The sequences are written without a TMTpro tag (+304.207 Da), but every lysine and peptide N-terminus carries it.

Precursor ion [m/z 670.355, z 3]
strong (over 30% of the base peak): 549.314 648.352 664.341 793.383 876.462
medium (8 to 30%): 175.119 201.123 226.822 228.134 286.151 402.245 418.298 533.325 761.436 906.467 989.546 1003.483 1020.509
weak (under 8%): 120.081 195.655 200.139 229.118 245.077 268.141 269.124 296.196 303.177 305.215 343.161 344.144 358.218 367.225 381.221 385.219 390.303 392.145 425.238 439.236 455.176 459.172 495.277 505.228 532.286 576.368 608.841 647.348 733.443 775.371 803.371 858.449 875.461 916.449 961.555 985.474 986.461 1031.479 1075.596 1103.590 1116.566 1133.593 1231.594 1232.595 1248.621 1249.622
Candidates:
1) IDDIDLNLEDFVQR - very high
Mods: only the fixed ones
Calculated monoisotopic mass: 2008.0438 Da
Share of listed intensity explained: 90%
Backbone bonds with an ion: 13 of 13
Residues whose order the peaks leave open: none
Peak labels: imm. F 120.081, y1 175.119, int LN-CO 200.139, int DI-CO 201.123, int LN 228.134, int DI 229.118, int ED 245.077, y2-NH3 286.151, y2 303.177, intact tag 305.215, int DLN 343.161, int DDI 344.144, y3-NH3 385.219, a1 390.303, int EDF 392.145, y3 402.245, b1 418.298, int DDID 459.172, int LEDF 505.228, y4-NH3 532.286, b2 533.325, y4 549.314, b3 648.352, y5 664.341, a4 733.443, b4 761.436, y6-H2O 775.371, y6 793.383, b5-H2O 858.449, b5 876.462, y7 906.467, a6 961.555, b6 989.546, y8-NH3 1003.483, y8 1020.509, a7 1075.596, b7 1103.590, y9-NH3 1116.566, y9 1133.593, y10-NH3 1231.594, y10-NH3 13C 1232.595, y10 1248.621, y10 13C 1249.622

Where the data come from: The proteins were cleaved with trypsin. Acquisition instrument: Orbitrap Fusion Lumos.